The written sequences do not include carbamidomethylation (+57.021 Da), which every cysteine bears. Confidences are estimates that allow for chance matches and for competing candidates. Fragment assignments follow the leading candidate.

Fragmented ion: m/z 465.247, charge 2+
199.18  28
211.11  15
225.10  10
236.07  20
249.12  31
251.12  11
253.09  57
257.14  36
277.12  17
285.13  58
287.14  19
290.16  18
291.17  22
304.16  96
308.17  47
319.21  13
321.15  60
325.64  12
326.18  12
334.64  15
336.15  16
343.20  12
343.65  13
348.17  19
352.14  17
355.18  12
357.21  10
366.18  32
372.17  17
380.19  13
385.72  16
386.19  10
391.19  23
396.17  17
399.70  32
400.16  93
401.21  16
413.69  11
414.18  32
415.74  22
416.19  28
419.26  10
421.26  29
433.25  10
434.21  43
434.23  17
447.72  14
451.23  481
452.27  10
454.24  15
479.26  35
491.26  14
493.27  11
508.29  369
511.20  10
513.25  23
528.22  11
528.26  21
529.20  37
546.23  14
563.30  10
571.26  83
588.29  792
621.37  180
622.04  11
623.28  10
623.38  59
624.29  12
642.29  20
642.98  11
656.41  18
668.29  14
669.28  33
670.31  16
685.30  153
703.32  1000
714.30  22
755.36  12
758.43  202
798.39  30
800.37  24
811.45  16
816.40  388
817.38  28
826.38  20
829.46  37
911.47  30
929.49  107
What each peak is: {"y_2 +ER": 304.16, "y_3 +F": 451.23, "y_4 +H": 588.29, "y_5 +D": 703.32, "y_6 +L": 816.40, "b_4": 479.26, "y_2-NH3": 287.14, "y_3-NH3": 434.21, "y_4-NH3": 571.26, "y_5-H2O": 685.30, "y_5-NH3++": 343.65, "y_6-H2O": 798.39, "y_6-H2O++": 399.70, "a_2": 199.18, "p": 929.49, "int DH-CO": 225.10, "int FE-CO": 249.12, "int DH": 253.09, "int HF-CO": 257.14, "int FE": 277.12, "int HF": 285.13, "int LDH": 366.18, "int HFE-H2O": 396.17, "int DHF": 400.16, "int HFE": 414.18, "int DHFE": 529.20}
Peptide call: LLDHFER
Confidence: very strong
Modified residues: none
Formula: C42H64N12O12
Calculated mass: 928.4767 Da
Taxon: Caulobacter vibrioides
Measured neutral mass: 928.479 Da
Likely co-fragmented peptide: VAHIGLYR [z=2] - b_3 308.17, b_4 421.26, y_4 508.29, y_5 621.37, y_6 758.43, y_7 829.46

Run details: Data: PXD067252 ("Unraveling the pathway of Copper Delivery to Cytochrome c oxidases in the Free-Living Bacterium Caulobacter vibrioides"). The material is from Caulobacter vibrioides NA1000. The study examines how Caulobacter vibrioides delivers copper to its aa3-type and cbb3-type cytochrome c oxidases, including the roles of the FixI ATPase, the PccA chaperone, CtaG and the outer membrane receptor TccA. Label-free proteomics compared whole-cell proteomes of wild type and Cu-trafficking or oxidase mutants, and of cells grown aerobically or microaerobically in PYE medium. Conditions of this sample: strain: NA1000; material: whole cells. Proteolysis: trypsin. Recorded on timsTOF Pro.